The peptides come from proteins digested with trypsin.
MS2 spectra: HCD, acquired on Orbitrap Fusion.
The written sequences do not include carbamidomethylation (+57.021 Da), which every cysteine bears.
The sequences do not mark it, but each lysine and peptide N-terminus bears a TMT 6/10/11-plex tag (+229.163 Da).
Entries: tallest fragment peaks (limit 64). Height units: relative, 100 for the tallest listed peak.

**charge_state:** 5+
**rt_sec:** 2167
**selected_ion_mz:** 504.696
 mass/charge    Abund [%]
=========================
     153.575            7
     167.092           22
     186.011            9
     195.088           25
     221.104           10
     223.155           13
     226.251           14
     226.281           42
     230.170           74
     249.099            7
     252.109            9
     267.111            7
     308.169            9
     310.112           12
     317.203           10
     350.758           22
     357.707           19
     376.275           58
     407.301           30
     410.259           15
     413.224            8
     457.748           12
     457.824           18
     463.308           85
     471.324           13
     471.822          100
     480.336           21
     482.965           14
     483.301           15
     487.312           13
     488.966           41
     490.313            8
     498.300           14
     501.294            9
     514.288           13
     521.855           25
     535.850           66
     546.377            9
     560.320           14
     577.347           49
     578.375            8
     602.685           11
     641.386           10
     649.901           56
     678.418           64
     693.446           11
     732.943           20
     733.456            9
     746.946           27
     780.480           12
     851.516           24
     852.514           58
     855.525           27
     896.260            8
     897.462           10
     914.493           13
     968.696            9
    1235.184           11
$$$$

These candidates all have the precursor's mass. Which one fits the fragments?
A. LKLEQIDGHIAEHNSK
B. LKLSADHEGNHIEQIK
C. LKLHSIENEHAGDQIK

LKLEQIDGHIAEHNSK, listed as A.

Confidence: 99%
Annotated peaks:
  167.09 GH-CO internal
  195.09 GH internal
  223.16 y2-H2O++
  230.17 cleaved tag
  252.11 HN internal
  308.17 GHI internal
  310.11 DGH internal
  350.76 b2++
  357.71 y4++
  376.28 y1+
  407.30 b3++
  413.22 y5-H2O++
  457.75 y6++
  463.31 y2+
  471.82 b4++
  498.30 b9+++
  501.29 prec-NH3^5
  514.29 y7++
  535.85 b5++
  560.32 y3-NH3+
  577.35 y3+
  602.69 b12+++
  641.39 b7-NH3++
  649.90 b7++
  678.42 b8++
  746.95 b9++
  897.46 y6-NH3+
  914.49 y6+